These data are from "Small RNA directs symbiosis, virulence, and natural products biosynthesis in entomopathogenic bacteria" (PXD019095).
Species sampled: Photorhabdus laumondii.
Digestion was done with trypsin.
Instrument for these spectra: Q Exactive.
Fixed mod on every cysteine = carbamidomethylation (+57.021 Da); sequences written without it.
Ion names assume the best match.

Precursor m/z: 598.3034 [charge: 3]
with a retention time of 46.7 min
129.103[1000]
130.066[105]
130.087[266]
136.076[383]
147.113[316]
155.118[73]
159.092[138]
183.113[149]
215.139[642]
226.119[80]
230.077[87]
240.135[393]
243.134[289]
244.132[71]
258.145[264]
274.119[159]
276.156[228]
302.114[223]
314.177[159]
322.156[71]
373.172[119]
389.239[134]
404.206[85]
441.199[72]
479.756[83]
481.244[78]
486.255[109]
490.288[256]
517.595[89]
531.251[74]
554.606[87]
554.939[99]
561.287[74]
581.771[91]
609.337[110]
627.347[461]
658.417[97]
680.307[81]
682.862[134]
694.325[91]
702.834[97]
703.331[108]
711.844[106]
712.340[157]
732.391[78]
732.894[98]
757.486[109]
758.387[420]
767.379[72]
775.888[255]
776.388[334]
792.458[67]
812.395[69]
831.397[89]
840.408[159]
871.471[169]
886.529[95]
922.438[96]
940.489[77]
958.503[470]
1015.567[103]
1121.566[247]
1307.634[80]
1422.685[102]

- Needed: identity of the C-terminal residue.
  Lysine (K)

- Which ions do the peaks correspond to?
  147.113 y1 +K, 276.156 y2 +E, 389.239 y3 +I, 490.288 y4 +T, 627.347 y5 +H, 314.177 y5++, 758.387 y6 +M, 871.471 y7 +L, 958.503 y8 +S, 479.756 y8++, 1121.566 y9 +Y, 561.287 y9++, 1422.685 y11 +DW, 711.844 y11++, 775.888 y12++ +K, 517.595 y12+++, 840.408 y13++ +E, 243.134 b2 +IE, 486.255 b4 +KD, 922.438 b7 +WYS, 702.834 b11++, 129.103 y1-H2O, 130.087 y1-NH3, 258.145 y2-H2O, 130.066 y2-NH3++, 609.337 y5-H2O, 940.489 y8-H2O, 703.331 y11-NH3++, 767.379 y12-NH3++, 831.397 y13-H2O++, 694.325 b11-NH3++, 215.139 a2, 244.132 int(KD), 274.119 int(DW-CO), 302.114 int(DW), 373.172 int(EKD), 481.244 int(HTIE), 136.076 Imm-Y, 159.092 Imm-W, 712.340 y11++ M+1, 776.388 y12++ M+1

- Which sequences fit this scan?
  IEKDWYSLMHTIEK
Certainty: 99%